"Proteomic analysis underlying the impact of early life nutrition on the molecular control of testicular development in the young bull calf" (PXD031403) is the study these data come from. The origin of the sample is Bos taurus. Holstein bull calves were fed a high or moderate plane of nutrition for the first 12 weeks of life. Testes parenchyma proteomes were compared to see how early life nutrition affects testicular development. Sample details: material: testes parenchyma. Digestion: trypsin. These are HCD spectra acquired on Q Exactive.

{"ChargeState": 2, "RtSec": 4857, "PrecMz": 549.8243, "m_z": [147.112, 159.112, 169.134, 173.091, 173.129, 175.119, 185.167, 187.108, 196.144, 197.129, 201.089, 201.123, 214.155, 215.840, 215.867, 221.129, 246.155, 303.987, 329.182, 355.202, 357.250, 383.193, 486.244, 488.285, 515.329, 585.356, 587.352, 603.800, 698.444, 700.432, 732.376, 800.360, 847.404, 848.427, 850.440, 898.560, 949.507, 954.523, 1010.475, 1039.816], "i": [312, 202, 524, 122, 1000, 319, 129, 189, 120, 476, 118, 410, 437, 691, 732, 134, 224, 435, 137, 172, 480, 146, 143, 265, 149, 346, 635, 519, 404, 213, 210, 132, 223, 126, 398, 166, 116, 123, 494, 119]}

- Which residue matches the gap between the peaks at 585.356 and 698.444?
  A gap of 113.088 fits leucine or isoleucine (L/I), residue mass 113.084.

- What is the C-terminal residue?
  K, that is, lysine.

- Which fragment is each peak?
  y3+ (357.250), y6+ (698.444), y5+ (585.356), y1+ (147.112), y8+ (898.560), b4-H2O+ (383.193), a2+ (173.091), b2+ (201.089)

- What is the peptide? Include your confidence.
  EASLIIDPLK
Conf.: confident, 99%
Looks chimeric with: LLHDSGLNVIVLEAR, charge 3, m/z 550.32; its peaks: y1+ (175.119), y2+ (246.155), y4+ (488.285), y5+ (587.352), y6+ (700.432), b8+ (850.440), b9+ (949.507)